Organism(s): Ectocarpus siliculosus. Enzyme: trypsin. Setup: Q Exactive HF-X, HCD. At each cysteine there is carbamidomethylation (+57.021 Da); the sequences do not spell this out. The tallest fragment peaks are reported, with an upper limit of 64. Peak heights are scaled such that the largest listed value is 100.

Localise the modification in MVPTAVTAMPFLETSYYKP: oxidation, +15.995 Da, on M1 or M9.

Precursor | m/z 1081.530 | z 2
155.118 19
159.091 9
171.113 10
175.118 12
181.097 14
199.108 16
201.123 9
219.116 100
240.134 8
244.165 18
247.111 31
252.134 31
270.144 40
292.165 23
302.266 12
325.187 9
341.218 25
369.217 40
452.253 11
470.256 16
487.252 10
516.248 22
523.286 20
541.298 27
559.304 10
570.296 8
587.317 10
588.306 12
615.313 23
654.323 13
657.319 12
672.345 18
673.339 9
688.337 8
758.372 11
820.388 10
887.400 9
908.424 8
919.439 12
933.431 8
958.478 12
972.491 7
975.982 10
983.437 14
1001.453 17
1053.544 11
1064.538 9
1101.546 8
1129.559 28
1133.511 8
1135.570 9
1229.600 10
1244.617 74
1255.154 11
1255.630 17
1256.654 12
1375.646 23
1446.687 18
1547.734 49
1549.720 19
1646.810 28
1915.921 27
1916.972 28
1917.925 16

The site is M1, and the peptide is written M(+15.99)VPTAVTAMPFLETSYYKP. Take b2 at 247.111, y13 at 1547.734 and y14 at 1646.810: this evidence fits M1 and not M9.

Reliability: 99%
Ion assignments:
y2	244.165
y4	570.296
y5	657.319
y6	758.372
y7	887.400
y10	1244.617
y11	1375.646
y11^2	688.337
y12	1446.687
y13	1547.734
y14	1646.810
y17	1915.921
y17^2	958.478
b2	247.111
b5	516.248
b6	615.313
y9-18	1129.559
a2	219.116
a6	587.317
internal-AV	171.113
internal-PT-18	181.097
internal-PT	199.108
internal-VT	201.123
internal-PTA-18	252.134
internal-PTA	270.144
internal-YK	292.165
internal-PTAVT	470.256
internal-PFLE	487.252
internal-PTAVTA	541.298